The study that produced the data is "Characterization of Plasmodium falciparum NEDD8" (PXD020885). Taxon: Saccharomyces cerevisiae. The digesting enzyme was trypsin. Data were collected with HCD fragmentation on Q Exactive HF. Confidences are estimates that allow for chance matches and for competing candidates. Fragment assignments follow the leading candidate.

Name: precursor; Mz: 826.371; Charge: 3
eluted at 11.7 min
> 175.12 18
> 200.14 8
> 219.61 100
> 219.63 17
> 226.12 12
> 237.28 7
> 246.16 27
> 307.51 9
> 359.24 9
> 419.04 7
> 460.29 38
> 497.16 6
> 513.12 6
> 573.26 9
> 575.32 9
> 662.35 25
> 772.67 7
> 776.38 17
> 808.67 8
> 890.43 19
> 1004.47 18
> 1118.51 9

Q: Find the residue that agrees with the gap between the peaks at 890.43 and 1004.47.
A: The gap amounts to 114.04; the matching residue is asparagine (N) at residue mass 114.04.

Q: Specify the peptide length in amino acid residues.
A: Number of residues: 22.

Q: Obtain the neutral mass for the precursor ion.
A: Take the m/z, subtract 1.00728, multiply what remains by 3, and you get 2476.091 Da.

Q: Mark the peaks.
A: {"y1+": 175.12, "y2+": 246.16, "y3+": 359.24, "y4+": 460.29, "y5+": 575.32, "y6+": 662.35, "y7+": 776.38, "y8+": 890.43, "y9+": 1004.47, "y10+": 1118.51, "b5+": 573.26}

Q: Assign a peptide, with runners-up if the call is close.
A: ESNKNLENDSNNNNNNSDTIAR, near certain, 99%

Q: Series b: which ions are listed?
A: b5.

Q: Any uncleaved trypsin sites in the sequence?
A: The number of missed sites is 1: after K4.

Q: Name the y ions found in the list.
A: y1, y2, y3, y4, y5, y6, y7, y8, y9 and y10.